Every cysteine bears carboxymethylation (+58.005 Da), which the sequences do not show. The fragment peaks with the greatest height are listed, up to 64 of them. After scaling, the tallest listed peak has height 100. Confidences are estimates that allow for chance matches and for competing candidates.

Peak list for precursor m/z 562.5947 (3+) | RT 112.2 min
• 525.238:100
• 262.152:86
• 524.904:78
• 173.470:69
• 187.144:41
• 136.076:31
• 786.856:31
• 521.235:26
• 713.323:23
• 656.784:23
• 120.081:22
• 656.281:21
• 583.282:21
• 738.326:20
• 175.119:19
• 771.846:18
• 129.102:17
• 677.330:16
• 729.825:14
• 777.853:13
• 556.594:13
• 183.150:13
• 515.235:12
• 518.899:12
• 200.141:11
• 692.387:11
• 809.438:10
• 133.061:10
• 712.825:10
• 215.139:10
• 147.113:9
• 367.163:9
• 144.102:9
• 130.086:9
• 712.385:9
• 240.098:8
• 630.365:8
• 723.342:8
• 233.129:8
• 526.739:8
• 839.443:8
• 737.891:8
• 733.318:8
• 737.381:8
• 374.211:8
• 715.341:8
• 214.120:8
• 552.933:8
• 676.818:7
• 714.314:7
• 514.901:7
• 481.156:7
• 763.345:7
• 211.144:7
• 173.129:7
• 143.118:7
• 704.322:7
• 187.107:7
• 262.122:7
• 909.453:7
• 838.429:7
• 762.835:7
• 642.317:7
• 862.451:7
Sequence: LPYLVELSPDGSDSR plus a calcium ion in place of two protons (+37.947 Da), site not determined
Certainty: highly likely
Observed mass: 1684.762 Da
Annotated peaks: 175.12: y1, 262.15: y2, 521.24: y5, 733.32: y7, 367.16: y7^2+, 656.78: y12^2+, 738.33: y13^2+, 786.86: y14^2+, 524.90: y14^3+, 211.14: b2, 374.21: b3, 729.83: y13-NH3^2+, 777.85: y14-H2O^2+, 183.15: a2, 556.59: precursor-H2O^3+, 136.08: immonium Y, 525.24: y14^3+ M+1

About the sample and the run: Sample from Homo sapiens. BioID proximity labelling in immortalized human podocytes with BirA-tagged RhoA, Rac1 and Cdc42 baits. Baits cover wild-type, nucleotide-free and constitutively active forms to map interactors of each nucleotide state. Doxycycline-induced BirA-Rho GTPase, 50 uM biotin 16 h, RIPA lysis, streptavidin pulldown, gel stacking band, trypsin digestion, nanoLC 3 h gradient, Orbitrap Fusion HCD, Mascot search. Peptides were generated by digestion with trypsin. Acquisition instrument: Orbitrap Fusion.